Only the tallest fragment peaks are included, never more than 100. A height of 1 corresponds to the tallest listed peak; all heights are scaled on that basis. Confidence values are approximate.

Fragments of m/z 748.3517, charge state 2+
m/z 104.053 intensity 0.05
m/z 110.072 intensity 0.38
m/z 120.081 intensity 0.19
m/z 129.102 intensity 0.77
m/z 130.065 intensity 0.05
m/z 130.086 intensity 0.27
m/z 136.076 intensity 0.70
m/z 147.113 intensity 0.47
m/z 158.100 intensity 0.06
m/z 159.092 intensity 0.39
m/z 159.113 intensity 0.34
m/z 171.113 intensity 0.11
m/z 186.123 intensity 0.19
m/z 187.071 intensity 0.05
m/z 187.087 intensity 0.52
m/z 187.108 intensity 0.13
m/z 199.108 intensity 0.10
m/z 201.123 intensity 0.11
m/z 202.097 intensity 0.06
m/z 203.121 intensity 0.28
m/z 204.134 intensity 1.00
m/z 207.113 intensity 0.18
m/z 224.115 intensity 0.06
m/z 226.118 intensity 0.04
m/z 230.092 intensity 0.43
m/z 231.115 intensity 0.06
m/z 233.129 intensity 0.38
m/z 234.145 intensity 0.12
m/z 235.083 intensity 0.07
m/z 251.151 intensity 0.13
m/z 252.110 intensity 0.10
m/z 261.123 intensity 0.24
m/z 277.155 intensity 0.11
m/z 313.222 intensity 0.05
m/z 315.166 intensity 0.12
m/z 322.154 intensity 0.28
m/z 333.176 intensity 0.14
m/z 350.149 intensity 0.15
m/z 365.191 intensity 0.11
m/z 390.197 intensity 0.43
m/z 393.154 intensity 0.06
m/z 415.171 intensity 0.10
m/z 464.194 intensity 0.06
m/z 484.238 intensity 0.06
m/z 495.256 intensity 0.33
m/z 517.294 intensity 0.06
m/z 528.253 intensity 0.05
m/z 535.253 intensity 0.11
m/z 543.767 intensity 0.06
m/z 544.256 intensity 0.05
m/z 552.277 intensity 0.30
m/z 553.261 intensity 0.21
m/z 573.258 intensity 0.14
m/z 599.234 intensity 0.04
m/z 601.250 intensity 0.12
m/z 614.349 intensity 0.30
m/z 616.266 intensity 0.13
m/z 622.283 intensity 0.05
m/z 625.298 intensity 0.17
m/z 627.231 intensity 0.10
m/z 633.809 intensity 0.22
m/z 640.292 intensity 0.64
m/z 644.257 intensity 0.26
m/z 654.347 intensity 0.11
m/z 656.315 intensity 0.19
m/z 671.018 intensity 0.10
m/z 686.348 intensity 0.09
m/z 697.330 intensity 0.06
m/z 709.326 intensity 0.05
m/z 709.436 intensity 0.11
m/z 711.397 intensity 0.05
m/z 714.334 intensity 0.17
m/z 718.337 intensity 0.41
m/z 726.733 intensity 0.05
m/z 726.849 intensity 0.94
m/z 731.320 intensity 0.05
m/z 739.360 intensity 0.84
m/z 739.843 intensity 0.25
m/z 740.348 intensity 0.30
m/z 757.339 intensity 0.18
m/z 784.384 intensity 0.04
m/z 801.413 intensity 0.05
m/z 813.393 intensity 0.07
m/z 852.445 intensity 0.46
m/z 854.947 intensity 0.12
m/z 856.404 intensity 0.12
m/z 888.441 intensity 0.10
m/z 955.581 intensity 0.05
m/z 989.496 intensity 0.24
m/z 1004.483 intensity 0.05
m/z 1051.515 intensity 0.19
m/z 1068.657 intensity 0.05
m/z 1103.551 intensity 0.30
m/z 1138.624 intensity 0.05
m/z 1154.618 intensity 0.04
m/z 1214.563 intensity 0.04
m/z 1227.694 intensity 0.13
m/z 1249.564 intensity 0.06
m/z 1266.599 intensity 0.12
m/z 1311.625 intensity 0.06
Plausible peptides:
* [+43.0058]-WYNHIVSYGEGK, high
Mods: carbamylation on the N-terminus | Explained intensity: 60% | Protein: Elongation factor 1 beta central acidic region eukaryote domain-containing protein (NEMVEDRAFT_v1g173281, A7SQR0) | Position in protein: 55-66 | Taxon: Nematostella vectensis | Observed mass: 1494.689 Da | Stretches of unproven order: none
Peak labels: {"y(1) +K": 147.113, "y(2) +G": 204.134, "y(3) +E": 333.176, "y(4) +G": 390.197, "y(5) +Y": 553.261, "y(6) +S": 640.292, "y(7) +V": 739.360, "y(8) +I": 852.445, "y(9) +H": 989.496, "y(9)^2": 495.256, "y(10) +N": 1103.551, "y(10)^2": 552.277, "y(11) +Y": 1266.599, "y(11)^2": 633.809, "b(1) +[+43.0058]-W": 230.092, "b(2) +Y": 393.154, "b(4) +NH": 644.257, "b(5) +I": 757.339, "b(6) +V": 856.404, "y(1)-H2O": 129.102, "y(1)-NH3": 130.086, "y(2)-H2O": 186.123, "y(2)-NH3": 187.108, "y(3)-H2O": 315.166, "y(5)-H2O": 535.253, "y(6)-H2O": 622.283, "y(10)-NH3^2": 543.767, "y(11)-NH3^2": 625.298, "b(4)-NH3": 627.231, "b(9)-H2O^2": 573.258, "a(1)": 202.097, "a(4)": 616.266, "prec-NH3^2": 739.843, "int GE": 187.071, "int NH-CO": 224.115, "int HI": 251.151, "int NH": 252.110, "int NHI": 365.191, "int YNH": 415.171, "int YNHI": 528.253, "immonium H": 110.072, "immonium Y": 136.076, "immonium W": 159.092, "prec-NH3^2 13C": 740.348}

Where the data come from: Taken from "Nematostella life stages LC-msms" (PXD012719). The sample was prepared from Nematostella vectensis. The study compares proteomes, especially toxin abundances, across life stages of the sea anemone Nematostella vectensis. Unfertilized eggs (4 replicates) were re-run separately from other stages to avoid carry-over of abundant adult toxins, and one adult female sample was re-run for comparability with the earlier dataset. Enzymatic digestion was performed using trypsin. Spectra from Q Exactive, fragmentation method HCD.